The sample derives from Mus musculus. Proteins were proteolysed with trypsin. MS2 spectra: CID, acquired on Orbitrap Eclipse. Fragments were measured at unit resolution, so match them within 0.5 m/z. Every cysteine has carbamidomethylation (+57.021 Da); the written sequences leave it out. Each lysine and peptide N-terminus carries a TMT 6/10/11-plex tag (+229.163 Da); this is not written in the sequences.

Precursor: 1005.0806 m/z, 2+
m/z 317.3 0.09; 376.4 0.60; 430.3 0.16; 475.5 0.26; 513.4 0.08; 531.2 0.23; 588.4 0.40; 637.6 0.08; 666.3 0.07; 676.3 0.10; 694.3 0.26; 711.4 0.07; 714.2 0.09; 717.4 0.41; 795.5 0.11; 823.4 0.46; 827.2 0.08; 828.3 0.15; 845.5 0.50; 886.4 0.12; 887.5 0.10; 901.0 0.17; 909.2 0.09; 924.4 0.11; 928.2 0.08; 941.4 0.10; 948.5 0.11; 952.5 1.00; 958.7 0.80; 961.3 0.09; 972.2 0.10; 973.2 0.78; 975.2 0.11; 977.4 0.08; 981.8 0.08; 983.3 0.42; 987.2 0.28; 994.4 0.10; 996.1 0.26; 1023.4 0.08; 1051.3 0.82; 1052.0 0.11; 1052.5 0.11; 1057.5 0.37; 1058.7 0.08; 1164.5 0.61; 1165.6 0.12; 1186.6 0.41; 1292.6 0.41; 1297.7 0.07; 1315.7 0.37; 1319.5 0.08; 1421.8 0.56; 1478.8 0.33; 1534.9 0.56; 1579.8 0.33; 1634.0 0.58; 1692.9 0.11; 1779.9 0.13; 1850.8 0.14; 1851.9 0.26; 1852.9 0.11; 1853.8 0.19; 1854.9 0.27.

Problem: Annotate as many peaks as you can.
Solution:
376.4 → y1
475.5 → y2
588.4 → y3
717.4 → y4
845.5 → y5
958.7 → y6
1057.5 → y7
1186.6 → y8
1315.7 → y9
1478.8 → y10
1579.8 → y11
1692.9 → y12
317.3 → b1
430.3 → b2
531.2 → b3
694.3 → b4
823.4 → b5
952.5 → b6
1051.3 → b7
1164.5 → b8
1292.6 → b9
1421.8 → b10
1534.9 → b11
1634.0 → b12
827.2 → y5-18
828.3 → y5-17
1297.7 → y9-18
513.4 → b3-18
676.3 → b4-18
666.3 → a4
795.5 → a5
924.4 → a6
1023.4 → a7
996.1 → precursor-18^2
1058.7 → y7 iso1
1165.6 → b8 iso1

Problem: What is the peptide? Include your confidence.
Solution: SLTYEEVLQELVK (99%)